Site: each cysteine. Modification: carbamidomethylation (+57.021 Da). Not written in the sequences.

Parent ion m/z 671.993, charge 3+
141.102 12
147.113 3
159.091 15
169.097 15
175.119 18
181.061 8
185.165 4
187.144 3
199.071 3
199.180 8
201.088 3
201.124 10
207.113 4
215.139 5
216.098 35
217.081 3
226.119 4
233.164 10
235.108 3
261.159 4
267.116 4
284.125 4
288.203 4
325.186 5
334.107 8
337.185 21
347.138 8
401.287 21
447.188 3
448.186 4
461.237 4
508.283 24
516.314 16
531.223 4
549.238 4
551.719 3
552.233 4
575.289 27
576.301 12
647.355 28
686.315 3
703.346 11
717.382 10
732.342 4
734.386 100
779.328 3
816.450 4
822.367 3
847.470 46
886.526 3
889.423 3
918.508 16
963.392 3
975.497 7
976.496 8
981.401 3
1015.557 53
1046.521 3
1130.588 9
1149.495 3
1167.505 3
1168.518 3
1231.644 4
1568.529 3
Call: SQMTTSFTDPAISMDLLR [near certain]
Elemental formula: C85H140N22O30S2
Theoretical neutral mass: 2012.9547 Da
Explained intensity: 69%
Protein match: Deoxynucleotidyltransferase terminal-interacting protein 1 (DNTTIP1, Q9H147)
Organism: Homo sapiens
Measured neutral mass: 2012.957 Da
Assigned peaks: 141.102 [PA-CO internal]; 169.097 [PA internal]; 175.119 [y1]; 199.071 [b2-NH3]; 201.124 [IS internal]; 207.113 [SF-CO internal]; 216.098 [b2]; 217.081 [TD internal]; 235.108 [SF internal]; 284.125 [DPA internal]; 288.203 [y2]; 334.107 [SMD internal]; 347.138 [b3]; 401.287 [y3]; 447.188 [ISMD internal]; 448.186 [b4]; 508.283 [y9(2+)]; 516.314 [y4]; 531.223 [b5-H2O]; 549.238 [b5]; 647.355 [y5]; 734.386 [y6]; 847.470 [y7]; 918.508 [y8]; 981.401 [b9-H2O]; 1015.557 [y9]; 1130.588 [y10]; 1149.495 [b11-H2O]; 1167.505 [b11]; 1168.518 [b11 13C]; 1231.644 [y11]

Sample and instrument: The sample was sourced from Homo sapiens. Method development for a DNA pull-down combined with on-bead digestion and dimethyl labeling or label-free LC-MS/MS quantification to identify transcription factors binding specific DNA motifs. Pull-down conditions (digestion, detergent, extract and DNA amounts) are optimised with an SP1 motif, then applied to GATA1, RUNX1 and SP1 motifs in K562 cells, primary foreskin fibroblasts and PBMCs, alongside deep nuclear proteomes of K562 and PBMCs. Experimental condition: material: peripheral blood mononuclear cell nuclear extract; treatment: none (nuclear proteome); extract: nuclear extract, FASP digest; method: label-free, SAX fractionation; fraction: SAX pH 5. Proteins were proteolysed with trypsin. MS2 fragmentation method: HCD.